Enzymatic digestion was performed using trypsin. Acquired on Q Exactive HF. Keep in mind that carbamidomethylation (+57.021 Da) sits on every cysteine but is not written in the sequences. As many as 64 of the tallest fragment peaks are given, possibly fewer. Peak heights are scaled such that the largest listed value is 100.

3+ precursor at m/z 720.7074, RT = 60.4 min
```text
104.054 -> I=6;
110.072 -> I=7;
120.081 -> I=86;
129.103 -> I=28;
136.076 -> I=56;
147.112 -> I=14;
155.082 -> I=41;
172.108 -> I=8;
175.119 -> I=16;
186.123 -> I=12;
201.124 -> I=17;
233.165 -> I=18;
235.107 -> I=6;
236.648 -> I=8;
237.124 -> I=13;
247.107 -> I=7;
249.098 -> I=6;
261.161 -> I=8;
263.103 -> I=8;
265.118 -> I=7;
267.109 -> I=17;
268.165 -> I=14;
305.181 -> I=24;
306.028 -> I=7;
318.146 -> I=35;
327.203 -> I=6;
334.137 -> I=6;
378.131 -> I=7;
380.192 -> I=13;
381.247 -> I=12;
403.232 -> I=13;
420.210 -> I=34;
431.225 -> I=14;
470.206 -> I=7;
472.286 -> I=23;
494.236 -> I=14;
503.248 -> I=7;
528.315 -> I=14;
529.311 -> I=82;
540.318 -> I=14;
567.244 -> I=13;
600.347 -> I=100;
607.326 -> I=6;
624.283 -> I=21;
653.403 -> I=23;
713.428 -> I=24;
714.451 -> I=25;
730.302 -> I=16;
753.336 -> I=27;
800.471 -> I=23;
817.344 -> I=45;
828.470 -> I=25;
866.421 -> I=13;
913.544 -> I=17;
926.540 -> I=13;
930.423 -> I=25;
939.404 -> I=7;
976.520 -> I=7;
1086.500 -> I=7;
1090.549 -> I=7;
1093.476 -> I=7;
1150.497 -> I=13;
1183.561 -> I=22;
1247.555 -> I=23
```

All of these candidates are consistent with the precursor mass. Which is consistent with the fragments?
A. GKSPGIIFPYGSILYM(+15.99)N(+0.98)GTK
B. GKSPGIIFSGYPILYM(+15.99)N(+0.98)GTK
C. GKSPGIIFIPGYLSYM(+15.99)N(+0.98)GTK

C, which is GKSPGIIFIPGYLSYM(+15.99)N(+0.98)GTK. b and y ions matched in the spectrum: 10 for A, 10 for B and 17 for C.

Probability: 0.99
Peak annotations:
mz,ion
120.081,imm(F)
136.076,imm(Y)
817.344,y7
318.146,internal-PGY
420.210,y4
129.103,y1-H2O
753.336,y7-CH4SO
930.423,y8
305.181,y3
800.471,b8
653.403,b7
1247.555,y11
1183.561,y11-CH4SO
624.283,y11(2+)
913.544,b9
730.302,y6
528.315,internal-PGIIF
268.165,internal-PGI
147.112,y1
431.225,internal-IPGY
540.318,b6
567.244,y5
1150.497,y10
866.421,y8-CH4SO
381.247,internal-PGII
186.123,b2
503.248,y5-CH4SO
1093.476,y9
104.054,imm(M)
607.326,b12-NH3(2+)
327.203,b7(2+)